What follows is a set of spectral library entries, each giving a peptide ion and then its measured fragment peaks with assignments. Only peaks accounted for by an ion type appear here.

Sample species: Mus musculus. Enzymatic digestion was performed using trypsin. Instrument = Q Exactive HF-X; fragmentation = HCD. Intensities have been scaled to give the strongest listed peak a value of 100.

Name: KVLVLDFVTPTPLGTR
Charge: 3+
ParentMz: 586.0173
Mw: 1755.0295
productMz: [120.081, 175.119, 211.145, 272.167, 313.684, 333.189, 341.255, 371.217, 412.736, 421.741, 440.327, 441.268, 446.273, 463.220, 475.255, 508.314, 543.325, 553.409, 580.344, 644.376, 668.434, 741.425, 815.505, 842.473, 914.572, 997.614, 1015.621]
ab: [54, 19, 5, 30, 4, 6, 4, 14, 4, 10, 7, 4, 8, 5, 6, 7, 69, 4, 4, 11, 27, 100, 41, 29, 26, 4, 10]
annotation: ["imm(F)", "y1", "b2-NH3", "y5++", "y6-H2O++", "y3", "b3", "y7++", "y8-H2O++", "y8++", "b4", "int. LVLD", "y4", "int. DFVT", "int. VLDF", "b9++", "y5", "b5", "precursor-NH3+++", "y6", "b6", "y7", "b7", "y8", "b8", "b9-H2O", "b9"]
Chance of being right: 99%

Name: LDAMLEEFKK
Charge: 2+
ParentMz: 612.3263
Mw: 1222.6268
productMz: [102.056, 104.053, 120.081, 129.103, 130.087, 147.113, 201.124, 229.119, 275.208, 300.156, 498.267, 555.780, 680.363, 793.449, 924.483, 995.521]
ab: [30, 25, 74, 100, 24, 52, 57, 82, 13, 54, 32, 14, 35, 60, 31, 54]
annotation: ["imm(E)", "imm(M)", "imm(F)", "y1-H2O", "y1-NH3", "y1", "a2", "b2", "y2", "b3", "y8++", "y9++", "y5", "y6", "y7", "y8"]
Chance of being right: 90%

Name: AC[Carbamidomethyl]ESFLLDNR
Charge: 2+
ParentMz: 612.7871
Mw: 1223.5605
productMz: [102.056, 120.081, 133.043, 175.119, 204.081, 232.076, 289.163, 361.116, 404.190, 517.273, 630.358, 777.427, 864.459, 993.501]
ab: [31, 49, 12, 57, 37, 90, 85, 18, 33, 46, 65, 44, 100, 98]
annotation: ["imm(E)", "imm(F)", "imm(C(cam))", "y1", "a2", "b2", "y2", "b3", "y3", "y4", "y5", "y6", "y7", "y8"]
Chance of being right: 99%